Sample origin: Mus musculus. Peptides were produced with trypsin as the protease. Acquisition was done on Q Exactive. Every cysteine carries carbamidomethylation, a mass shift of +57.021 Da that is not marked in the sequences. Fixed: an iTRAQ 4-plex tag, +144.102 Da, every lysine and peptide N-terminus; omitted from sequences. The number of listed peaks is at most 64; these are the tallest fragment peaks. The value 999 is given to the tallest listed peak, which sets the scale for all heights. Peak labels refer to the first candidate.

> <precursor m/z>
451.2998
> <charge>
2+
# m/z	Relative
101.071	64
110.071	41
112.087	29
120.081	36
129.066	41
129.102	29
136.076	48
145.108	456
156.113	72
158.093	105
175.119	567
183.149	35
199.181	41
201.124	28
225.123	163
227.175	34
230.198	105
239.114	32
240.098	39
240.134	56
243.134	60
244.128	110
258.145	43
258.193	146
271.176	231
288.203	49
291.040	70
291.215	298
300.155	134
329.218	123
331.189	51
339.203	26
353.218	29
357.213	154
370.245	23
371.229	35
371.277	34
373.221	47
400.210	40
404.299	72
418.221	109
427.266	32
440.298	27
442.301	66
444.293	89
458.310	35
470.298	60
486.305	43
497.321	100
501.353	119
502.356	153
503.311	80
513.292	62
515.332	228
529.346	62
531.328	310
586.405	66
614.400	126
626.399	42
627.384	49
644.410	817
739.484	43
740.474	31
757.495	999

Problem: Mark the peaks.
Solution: 175.119 is y1, 288.203 is y2, 444.293 is y4, 531.328 is y5, 644.410 is y6, 258.193 is b1, 371.277 is b2, 458.310 is b3, 515.332 is b4, 614.400 is b5, 158.093 is y1-NH3, 271.176 is y2-NH3, 370.245 is y3-NH3, 427.266 is y4-NH3, 626.399 is y6-H2O, 627.384 is y6-NH3, 440.298 is b3-H2O, 497.321 is b4-H2O, 230.198 is a1, 586.405 is a5, 442.301 is prec-H2O²⁺, 201.124 is int. LS, 240.134 is int. LSG-H2O, 244.128 is int. SGV, 258.145 is int. LSG, 357.213 is int. LSGV, 112.087 is Imm-R-NH3, 145.108 is whole tag

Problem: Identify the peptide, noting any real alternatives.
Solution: ILSGVIR - 99%